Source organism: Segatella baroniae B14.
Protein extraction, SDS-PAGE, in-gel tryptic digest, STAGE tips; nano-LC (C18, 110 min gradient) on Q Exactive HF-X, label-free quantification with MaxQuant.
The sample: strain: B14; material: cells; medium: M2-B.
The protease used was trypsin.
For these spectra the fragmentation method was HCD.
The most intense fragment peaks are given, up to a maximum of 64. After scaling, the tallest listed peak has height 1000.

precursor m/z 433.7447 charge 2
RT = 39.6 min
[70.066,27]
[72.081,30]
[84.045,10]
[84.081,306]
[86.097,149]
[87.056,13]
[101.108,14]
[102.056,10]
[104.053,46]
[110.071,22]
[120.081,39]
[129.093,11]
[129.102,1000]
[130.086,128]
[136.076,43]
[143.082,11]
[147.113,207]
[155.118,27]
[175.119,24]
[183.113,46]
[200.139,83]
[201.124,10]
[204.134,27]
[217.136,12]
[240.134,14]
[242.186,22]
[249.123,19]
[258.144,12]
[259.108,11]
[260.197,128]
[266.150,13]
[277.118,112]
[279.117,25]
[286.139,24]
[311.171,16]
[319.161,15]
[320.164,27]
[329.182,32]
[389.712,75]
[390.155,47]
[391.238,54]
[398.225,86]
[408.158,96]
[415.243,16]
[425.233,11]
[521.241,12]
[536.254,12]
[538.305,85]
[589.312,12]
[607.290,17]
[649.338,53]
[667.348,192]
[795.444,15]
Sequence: AKEFMLK, confident
Modified residues: none
Chemical formula: C40H67N9O10S
Monoisotopic mass: 865.4732 Da
Share of listed intensity explained: 88%
Cleavages seen: 6 of 6
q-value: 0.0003
Protein match: Peptidase, M16 family (PBR_1208, D8DZ96)
Location: 871-877
Observed mass: 865.475 Da
Identified fragments: 84.045 = immonium E-H2O, 84.081 = immonium K-NH3, 86.097 = immonium L/I, 101.108 = immonium K, 102.056 = immonium E, 104.053 = immonium M, 120.081 = immonium F, 129.102 = y1-H2O, 130.086 = y1-NH3, 147.113 = y1, 183.113 = b2-NH3, 200.139 = b2, 240.134 = int. KE-H2O, 242.186 = y2-H2O, 249.123 = int. EF-CO, 258.144 = int. KE, 259.108 = int. EF-H2O, 260.197 = y2, 277.118 = int. EF, 279.117 = int. FM, 311.171 = b3-H2O, 329.182 = b3, 389.712 = y6-NH3 2+, 391.238 = y3, 398.225 = y6 2+, 408.158 = int. EFM, 425.233 = prec-NH3 2+, 521.241 = int. EFML, 536.254 = int. KEFM, 538.305 = y4, 607.290 = b5, 649.338 = y5-H2O, 667.348 = y5, 795.444 = y6